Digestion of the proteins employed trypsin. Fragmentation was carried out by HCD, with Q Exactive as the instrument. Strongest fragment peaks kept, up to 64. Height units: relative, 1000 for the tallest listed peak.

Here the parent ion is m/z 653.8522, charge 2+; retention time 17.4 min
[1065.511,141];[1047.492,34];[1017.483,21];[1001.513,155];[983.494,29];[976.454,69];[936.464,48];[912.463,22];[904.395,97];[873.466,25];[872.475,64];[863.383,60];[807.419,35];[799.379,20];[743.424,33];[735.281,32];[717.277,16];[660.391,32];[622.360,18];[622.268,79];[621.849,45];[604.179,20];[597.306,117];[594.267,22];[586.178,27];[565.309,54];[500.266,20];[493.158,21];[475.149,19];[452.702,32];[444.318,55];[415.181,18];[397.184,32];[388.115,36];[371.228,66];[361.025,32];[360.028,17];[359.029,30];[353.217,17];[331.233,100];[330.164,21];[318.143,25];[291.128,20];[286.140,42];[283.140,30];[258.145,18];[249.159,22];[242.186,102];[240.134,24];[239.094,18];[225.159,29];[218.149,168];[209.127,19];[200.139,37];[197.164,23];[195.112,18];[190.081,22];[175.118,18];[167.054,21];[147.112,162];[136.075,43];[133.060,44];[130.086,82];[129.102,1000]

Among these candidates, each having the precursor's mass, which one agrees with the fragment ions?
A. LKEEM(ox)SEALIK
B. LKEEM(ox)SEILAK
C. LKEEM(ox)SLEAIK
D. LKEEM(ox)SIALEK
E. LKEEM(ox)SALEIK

B, i.e. LKEEM(ox)SEILAK. The counts of b and y ions that match are 12 for A, 14 for B, 12 for C, 9 for D and 10 for E.

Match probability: 99%
Matched peaks: 147.112 [y1], 218.149 [y2], 331.233 [y3], 444.318 [y4], 660.391 [y6], 807.419 [y7], 936.464 [y8], 1065.511 [y9], 597.306 [y10^2], 242.186 [b2], 371.228 [b3], 500.266 [b4], 863.383 [b7], 976.454 [b8], 129.102 [y1-H2O], 130.086 [y1-NH3], 200.139 [y2-H2O], 743.424 [y7-CH4SO], 872.475 [y8-CH4SO], 1001.513 [y9-CH4SO], 1047.492 [y9-H2O], 565.309 [y10-CH4SO^2], 225.159 [b2-NH3], 353.217 [b3-H2O], 799.379 [b7-CH4SO], 912.463 [b8-CH4SO], 621.849 [precursor-CH4SO^2], 330.164 [internal SEI], 493.158 [internal EEM(ox)S]